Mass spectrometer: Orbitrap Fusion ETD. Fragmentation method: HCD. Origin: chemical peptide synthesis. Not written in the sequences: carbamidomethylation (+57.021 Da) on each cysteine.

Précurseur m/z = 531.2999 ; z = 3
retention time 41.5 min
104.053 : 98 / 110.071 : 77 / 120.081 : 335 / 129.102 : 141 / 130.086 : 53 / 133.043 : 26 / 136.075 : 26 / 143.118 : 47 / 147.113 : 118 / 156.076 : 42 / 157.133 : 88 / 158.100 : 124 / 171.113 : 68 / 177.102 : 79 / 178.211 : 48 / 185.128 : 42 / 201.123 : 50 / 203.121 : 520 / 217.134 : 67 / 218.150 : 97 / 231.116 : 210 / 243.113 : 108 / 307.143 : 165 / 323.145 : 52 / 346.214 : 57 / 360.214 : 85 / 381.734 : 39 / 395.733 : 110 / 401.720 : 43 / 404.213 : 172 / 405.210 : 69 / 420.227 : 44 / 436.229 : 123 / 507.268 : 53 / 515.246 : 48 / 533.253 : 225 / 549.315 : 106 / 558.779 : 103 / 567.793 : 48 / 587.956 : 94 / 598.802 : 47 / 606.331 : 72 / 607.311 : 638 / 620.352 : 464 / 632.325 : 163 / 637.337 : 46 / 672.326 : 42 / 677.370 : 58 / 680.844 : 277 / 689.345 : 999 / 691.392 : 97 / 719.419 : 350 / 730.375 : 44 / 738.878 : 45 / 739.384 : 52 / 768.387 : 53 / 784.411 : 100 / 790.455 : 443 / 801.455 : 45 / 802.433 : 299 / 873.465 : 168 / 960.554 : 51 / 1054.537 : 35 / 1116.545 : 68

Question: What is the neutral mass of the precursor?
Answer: 1590.878 Da, obtained as 3 × (m/z − 1.00728).

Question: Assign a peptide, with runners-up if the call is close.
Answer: AHNIIAVALGVEGEAK [0.99]

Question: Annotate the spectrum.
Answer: 110.071 immonium H, 129.102 y1-H2O, 130.086 y1-NH3, 143.118 int AV-CO, 147.113 y1, 157.133 int IA-CO, 171.113 int AV, 185.128 int IA, 201.123 y2-NH3, 218.150 y2, 323.145 b3, 360.214 b7++, 395.733 b8++, 401.720 y8++, 404.213 y4, 405.210 y4 iso1, 436.229 b4, 515.246 y5-H2O, 533.253 y5, 549.315 b5, 620.352 b6, 632.325 y6, 672.326 y7-NH3, 689.345 y7, 719.419 b7, 784.411 y8-H2O, 790.455 b8, 802.433 y8, 873.465 y9, 960.554 b10